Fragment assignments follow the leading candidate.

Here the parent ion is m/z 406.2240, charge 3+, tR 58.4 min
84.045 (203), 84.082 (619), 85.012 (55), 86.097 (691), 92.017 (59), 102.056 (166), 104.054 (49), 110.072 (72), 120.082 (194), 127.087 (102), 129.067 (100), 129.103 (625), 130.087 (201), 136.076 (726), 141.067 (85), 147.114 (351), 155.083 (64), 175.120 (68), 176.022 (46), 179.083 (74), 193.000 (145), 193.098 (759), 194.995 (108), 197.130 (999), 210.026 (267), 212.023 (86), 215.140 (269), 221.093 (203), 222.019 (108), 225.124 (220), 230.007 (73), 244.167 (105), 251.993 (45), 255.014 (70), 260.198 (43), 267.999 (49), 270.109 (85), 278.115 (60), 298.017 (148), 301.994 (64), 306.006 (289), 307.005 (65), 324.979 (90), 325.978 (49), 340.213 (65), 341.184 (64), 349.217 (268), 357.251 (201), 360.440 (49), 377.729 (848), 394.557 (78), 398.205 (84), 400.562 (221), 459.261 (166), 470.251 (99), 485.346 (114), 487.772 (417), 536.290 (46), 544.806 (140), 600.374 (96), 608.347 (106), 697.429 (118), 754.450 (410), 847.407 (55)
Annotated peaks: 147.114 -> y1 +K, 260.198 -> y2 +L, 357.251 -> y3 +P, 485.346 -> y4 +K, 600.374 -> y5 +D, 697.429 -> y6 +P, 349.217 -> y6++, 754.450 -> y7 +G, 377.729 -> y7++, 459.261 -> y8++ +Y, 487.772 -> y9++ +G, 129.103 -> y1-H2O, 130.087 -> y1-NH3, 340.213 -> y6-H2O++, 225.124 -> b2-H2O, 102.056 -> a1, 215.140 -> a2, 127.087 -> int. GP-CO, 155.083 -> int. GP, 193.098 -> int. GY-CO, 221.093 -> int. GY, 270.109 -> int. GPD, 278.115 -> int. GYG, 341.184 -> int. PDK, 398.205 -> int. GPDK, 84.045 -> immonium E-H2O, 84.082 -> immonium K-NH3, 86.097 -> immonium L/I, 136.076 -> immonium Y
Assignment: ELGYGPDKPLK (99%)
Mods: none
Precursor mass error: +0.2 ppm
Backbone bonds with an ion: 9 of 10
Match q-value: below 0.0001
Observed mass: 1215.650 Da
Residues whose order the peaks leave open: E1-L2

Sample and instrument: The digest was prepared with trypsin. Instrument = Q Exactive.